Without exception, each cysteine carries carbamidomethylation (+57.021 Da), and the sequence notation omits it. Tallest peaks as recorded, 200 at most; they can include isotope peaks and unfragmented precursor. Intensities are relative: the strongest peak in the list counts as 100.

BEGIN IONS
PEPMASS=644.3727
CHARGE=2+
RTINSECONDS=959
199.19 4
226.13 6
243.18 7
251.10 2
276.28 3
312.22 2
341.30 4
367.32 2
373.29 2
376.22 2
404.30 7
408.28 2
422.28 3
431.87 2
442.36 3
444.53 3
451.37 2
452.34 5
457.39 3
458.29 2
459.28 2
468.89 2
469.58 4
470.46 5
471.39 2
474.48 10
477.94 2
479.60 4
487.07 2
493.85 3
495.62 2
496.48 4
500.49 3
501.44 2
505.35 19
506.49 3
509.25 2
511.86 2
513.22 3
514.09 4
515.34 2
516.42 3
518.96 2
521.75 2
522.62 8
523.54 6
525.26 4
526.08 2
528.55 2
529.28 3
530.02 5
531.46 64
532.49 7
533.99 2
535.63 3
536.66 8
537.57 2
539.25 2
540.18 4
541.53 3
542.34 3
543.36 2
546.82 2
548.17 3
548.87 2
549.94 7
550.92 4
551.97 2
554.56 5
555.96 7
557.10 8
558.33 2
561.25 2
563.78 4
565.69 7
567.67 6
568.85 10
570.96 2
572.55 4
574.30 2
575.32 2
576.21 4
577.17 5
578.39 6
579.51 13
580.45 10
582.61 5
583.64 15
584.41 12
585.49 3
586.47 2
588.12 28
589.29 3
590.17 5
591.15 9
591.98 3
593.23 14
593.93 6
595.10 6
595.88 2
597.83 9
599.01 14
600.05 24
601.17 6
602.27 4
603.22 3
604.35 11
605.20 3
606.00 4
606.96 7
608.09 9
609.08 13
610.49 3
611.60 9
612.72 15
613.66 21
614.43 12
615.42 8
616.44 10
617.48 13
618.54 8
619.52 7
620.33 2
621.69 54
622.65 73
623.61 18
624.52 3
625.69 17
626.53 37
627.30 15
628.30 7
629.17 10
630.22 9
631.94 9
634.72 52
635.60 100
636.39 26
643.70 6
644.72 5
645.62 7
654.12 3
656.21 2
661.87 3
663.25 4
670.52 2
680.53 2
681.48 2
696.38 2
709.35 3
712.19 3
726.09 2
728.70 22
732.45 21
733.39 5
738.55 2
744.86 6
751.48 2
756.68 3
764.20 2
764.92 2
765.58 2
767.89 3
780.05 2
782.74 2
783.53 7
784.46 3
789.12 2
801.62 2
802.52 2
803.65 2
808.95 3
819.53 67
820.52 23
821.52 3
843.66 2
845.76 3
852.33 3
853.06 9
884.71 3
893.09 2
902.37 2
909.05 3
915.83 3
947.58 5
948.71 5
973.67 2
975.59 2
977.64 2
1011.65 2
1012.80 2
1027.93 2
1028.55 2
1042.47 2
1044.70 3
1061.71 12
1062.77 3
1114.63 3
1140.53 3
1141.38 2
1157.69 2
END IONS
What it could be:
1. ILNKSNITQTR - 0.99
Modified residues: none; Monoisotopic mass: 1286.7306 Da; Precursor error: +0.2 ppm; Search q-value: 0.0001; Precursor neutral mass: 1286.731 Da
Matched peaks:
m/z 276.28: y2
m/z 404.30: y3
m/z 505.35: y4
m/z 732.45: y6
m/z 819.53: y7
m/z 947.58: y8
m/z 474.48: y8(2+)
m/z 1061.71: y9
m/z 531.46: y9(2+)
m/z 588.12: y10(2+)
m/z 341.30: b3
m/z 783.53: b7
m/z 884.71: b8
m/z 452.34: b4-17
m/z 199.19: a2
m/z 635.60: prec-18(2+)
m/z 506.49: y4+i
m/z 733.39: y6+i
m/z 784.46: b7+i
m/z 820.52: y7+i
m/z 1062.77: y9+i

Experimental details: Digest: trypsin. Instrument: LTQ Orbitrap Elite, CID. MS2 resolution: low (0.5 m/z tolerance).